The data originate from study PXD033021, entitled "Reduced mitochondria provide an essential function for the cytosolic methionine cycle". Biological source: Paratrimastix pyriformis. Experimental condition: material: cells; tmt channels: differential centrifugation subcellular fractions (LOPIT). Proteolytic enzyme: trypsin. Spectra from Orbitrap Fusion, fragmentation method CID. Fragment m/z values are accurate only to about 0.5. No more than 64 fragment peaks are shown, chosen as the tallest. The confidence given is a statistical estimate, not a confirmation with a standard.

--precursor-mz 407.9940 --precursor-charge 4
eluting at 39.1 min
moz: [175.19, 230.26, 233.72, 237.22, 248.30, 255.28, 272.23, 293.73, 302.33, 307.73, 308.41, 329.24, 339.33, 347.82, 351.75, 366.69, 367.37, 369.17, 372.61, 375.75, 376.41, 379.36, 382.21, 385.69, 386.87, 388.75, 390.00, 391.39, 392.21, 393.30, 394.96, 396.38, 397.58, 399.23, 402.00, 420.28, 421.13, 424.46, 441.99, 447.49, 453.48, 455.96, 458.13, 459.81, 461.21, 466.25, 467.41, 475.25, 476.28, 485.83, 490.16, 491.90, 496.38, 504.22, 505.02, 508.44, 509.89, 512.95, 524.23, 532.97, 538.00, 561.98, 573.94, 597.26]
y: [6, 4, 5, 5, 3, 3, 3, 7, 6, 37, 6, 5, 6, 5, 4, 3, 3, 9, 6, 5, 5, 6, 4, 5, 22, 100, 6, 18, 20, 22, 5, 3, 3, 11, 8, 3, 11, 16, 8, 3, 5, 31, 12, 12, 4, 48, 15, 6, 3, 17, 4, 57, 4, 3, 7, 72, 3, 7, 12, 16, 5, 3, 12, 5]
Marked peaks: 388.75 b9³⁺, 508.44 y10²⁺, 466.25 y4, 307.73 b3²⁺, 455.96 b7²⁺, 485.83 b12³⁺, 424.46 y8²⁺, 467.41 y4 iso1, 459.81 y9²⁺, 458.13 b2, 421.13 b10³⁺, 369.17 y3, 175.19 y1, 329.24 b1, 272.23 y2
Putative IDs:
  (tmt)-VERPAGAPRPPPR, 99%
Formula: C69[13C]4H122N23[15N]O18
Precursor error: -0.3 ppm
Bonds covered: 10 of 12
Organism: Paratrimastix pyriformis
Measured neutral mass: 1627.947 Da
Order not shown by the fragments: G6-A7, P8-R9